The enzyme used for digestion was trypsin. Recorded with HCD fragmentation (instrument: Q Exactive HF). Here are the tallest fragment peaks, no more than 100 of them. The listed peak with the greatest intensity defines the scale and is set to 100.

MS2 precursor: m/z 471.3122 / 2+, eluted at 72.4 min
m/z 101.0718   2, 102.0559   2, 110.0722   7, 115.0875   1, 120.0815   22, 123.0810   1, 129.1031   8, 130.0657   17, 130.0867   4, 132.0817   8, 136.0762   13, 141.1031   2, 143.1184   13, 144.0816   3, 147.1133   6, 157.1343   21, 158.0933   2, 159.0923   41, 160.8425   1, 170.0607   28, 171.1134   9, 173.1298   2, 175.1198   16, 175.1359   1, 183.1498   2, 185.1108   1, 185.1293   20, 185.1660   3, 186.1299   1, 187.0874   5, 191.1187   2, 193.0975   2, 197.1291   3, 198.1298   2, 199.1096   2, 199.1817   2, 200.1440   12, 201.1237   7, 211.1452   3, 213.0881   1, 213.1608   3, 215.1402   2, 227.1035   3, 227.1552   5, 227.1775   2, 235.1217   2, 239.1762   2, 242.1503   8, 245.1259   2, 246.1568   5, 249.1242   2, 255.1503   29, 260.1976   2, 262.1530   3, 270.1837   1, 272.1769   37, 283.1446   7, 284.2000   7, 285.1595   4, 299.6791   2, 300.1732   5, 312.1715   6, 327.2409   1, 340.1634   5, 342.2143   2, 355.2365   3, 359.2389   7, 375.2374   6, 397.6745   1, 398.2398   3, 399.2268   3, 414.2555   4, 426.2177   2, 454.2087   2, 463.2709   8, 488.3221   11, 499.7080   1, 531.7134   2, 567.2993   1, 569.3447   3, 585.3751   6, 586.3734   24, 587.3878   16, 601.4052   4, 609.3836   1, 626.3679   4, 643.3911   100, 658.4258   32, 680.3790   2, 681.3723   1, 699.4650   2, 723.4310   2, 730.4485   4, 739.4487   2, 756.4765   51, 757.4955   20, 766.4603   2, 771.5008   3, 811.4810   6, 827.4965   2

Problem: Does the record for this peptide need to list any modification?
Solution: No, nothing to report.

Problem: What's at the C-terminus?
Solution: Arginine, i.e. R.

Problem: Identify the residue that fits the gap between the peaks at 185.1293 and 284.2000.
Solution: With a residue mass of 99.0684, valine (V) matches the gap of 99.0707.

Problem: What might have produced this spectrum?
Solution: ALVAVLLSR - 0.99

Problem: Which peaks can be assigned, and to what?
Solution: 175.1198 is y1, 262.1530 is y2, 375.2374 is y3, 488.3221 is y4, 587.3878 is y5, 658.4258 is y6, 757.4955 is y7, 185.1293 is b2, 284.2000 is b3, 355.2365 is b4, 158.0933 is y1-17, 245.1259 is y2-17, 157.1343 is a2, 327.2409 is a4, 270.1837 is int(VAV)

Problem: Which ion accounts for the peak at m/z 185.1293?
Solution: At m/z 185.1293: b2, corresponding to the first 2 residues (AL), charge 1+.

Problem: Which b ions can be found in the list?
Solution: b2, b3 and b4.

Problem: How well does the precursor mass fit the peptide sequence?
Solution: The computed m/z is 471.3108; the error is therefore +3.1 ppm.

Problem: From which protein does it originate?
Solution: Stalled ribosome sensor GCN1 (GCN1, Q92616), residues 568 to 576.